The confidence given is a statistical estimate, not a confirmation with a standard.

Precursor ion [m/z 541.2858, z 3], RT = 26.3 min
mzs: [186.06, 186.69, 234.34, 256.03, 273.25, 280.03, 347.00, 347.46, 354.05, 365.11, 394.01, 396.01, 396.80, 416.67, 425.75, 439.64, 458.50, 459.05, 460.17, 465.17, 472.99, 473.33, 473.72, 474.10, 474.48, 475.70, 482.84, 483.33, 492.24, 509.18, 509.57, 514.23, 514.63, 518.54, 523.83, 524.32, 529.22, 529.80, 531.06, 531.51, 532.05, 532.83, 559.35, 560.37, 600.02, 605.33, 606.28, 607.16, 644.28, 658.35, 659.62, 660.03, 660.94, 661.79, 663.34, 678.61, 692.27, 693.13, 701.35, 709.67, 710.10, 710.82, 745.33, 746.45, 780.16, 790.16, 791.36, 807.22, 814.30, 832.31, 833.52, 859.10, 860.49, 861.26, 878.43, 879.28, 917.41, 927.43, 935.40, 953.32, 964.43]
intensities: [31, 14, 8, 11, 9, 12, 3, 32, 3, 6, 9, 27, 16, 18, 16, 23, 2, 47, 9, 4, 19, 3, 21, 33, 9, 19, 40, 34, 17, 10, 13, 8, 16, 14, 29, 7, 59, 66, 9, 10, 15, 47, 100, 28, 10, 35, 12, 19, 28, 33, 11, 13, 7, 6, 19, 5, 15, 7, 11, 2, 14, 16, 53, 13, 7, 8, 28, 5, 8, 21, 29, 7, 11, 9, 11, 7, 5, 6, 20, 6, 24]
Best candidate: GKPSGSYLSSVPDISK
Match confidence: 0.99
Modifications: none
Precursor error: -0.2 ppm
Explained intensity: 29%
Backbone bonds with an ion: 7 of 15
From protein: PRIT domain-containing protein (A0AAU7BBB6)
Position in protein: 2288-2303
Neutral mass: 1620.836 Da
Assigned peaks: b2 186.06, b8++ 396.01, y8++ 416.67, b9++ 439.64, y9++ 473.33, b10++ 482.84, b6 514.23, y5 559.35, y5 M+1 560.37, y6 658.35, y7 745.33, y7 M+1 746.45, y8 832.31, y9-H2O 927.43, b10 964.43

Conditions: The sample analysed here came from Dyscophus guineti. Secretions in water, C8 Sep-Pak cleanup, lyophilised, urea/DTT lysis, reduction, alkylation, trypsin digest, C18 desalting; nano-LC C18 PepMap gradient on Ultimate 3000 with Q Exactive Orbitrap, label-free DDA. The sample: time: adult. Protease used: trypsin. Instrument = Q Exactive. Expect fragment mass errors of up to 0.5 m/z.